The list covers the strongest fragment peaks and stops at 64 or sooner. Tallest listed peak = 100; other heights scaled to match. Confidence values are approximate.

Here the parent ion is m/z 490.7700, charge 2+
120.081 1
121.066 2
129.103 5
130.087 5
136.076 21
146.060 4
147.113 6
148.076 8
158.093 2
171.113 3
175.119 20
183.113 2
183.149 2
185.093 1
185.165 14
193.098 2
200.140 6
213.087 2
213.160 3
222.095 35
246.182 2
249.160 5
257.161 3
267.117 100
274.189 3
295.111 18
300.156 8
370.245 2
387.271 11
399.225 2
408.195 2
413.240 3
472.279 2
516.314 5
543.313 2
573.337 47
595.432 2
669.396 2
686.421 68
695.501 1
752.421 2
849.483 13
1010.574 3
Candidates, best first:
  MYLGELVR | 45%
  MYLGEIVR | 45%
Leucine and isoleucine cannot be told apart here.
Observed mass: 979.525 Da
Matched peaks, assuming the first: 136.076 immonium Y | 158.093 y1-NH3 | 171.113 int(LG) | 175.119 y1 | 185.165 int(LV-CO) | 213.160 int(LV) | 257.161 y2-NH3 | 267.117 a2 | 274.189 y2 | 295.111 b2 | 300.156 int(LGE) | 370.245 y3-NH3 | 387.271 y3 | 399.225 int(GELV) | 408.195 b3 | 413.240 int(LGEL) | 516.314 y4 | 573.337 y5 | 669.396 y6-NH3 | 686.421 y6 | 849.483 y7

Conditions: Sample organism: Homo sapiens. Fragmentation mode: HCD.